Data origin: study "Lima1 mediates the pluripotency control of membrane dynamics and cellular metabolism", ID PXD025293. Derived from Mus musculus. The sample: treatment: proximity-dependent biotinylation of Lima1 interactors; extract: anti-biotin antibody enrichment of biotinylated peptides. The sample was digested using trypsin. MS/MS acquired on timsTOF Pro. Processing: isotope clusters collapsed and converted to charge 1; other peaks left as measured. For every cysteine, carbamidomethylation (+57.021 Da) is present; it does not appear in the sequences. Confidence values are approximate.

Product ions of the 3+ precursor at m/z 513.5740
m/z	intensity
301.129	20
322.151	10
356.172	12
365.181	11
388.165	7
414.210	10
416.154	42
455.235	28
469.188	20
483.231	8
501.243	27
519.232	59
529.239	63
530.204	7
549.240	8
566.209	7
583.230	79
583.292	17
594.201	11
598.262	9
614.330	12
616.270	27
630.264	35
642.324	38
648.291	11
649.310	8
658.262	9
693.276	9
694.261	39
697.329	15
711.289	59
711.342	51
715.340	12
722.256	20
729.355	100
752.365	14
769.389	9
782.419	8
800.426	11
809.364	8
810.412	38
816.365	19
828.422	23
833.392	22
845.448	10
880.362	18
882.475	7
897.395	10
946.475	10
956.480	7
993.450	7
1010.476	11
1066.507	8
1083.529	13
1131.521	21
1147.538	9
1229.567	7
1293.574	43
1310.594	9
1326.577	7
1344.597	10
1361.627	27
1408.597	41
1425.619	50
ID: LDYHISVQNM(ox)M(ox)R
How sure: 99%
Formula: C64H103N19O21S2 | Theoretical neutral mass: 1537.7017 Da | From protein: ATP synthase peripheral stalk subunit b, mitochondrial (Atp5pb, Q9CQQ7) | Protein positions: 197-208 | Residues the ladder does not order: M11-R12
Annotated peaks: 729.355: b6 | 583.230: y4 | 529.239: b4 | 519.232: y4-CH4SO | 711.289: y5 | 711.342: b6-H2O | 1425.619: y11 | 1293.574: y10-NH3 | 416.154: int. DYH | 1408.597: y11-NH3 | 694.261: y5-NH3 | 810.412: b7-H2O | 642.324: b5 | 501.243: a4 | 1361.627: y11-CH4SO | 828.422: b7 | 833.392: y7-CH4SO | 469.188: y3 | 301.129: int. YH | 880.362: y7-NH3 | 1083.529: y9-CH4SO | 356.172: b6-H2O(2+) | 614.330: a5 | 800.426: a7 | 1010.476: y8 | 365.181: b6(2+) | 322.151: y2 | 946.475: y8-CH4SO | 414.210: int. YHI | 897.395: y7 | 1147.538: y9 | 1310.594: y10 | 993.450: y8-NH3 | 956.480: b8 | 566.209: y4-NH3